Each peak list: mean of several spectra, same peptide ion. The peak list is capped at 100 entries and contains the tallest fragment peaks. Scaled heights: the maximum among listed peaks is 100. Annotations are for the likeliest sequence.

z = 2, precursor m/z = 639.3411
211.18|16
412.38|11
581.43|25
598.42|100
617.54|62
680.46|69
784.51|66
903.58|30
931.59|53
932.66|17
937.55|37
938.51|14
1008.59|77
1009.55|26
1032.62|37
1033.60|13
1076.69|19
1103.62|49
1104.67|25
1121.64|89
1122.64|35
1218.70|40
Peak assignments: 412.38 -> b4; 581.43 -> b6-NH3; 598.42 -> b6; 680.46 -> y5; 784.51 -> b7; 931.59 -> b8; 932.66 -> b8 M+1; 937.55 -> y8; 938.51 -> y8 M+1; 1008.59 -> y9; 1009.55 -> y9 M+1; 1032.62 -> b9; 1033.60 -> b9 M+1; 1103.62 -> b10; 1121.64 -> y10; 1122.64 -> y10 M+1
Hits:
1. RLAAGEWFTAR, 99%
Explained intensity: 79%

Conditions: Organism: Zea mays. Fragmentation was done with HCD. MS2 resolution: low (0.5 m/z tolerance).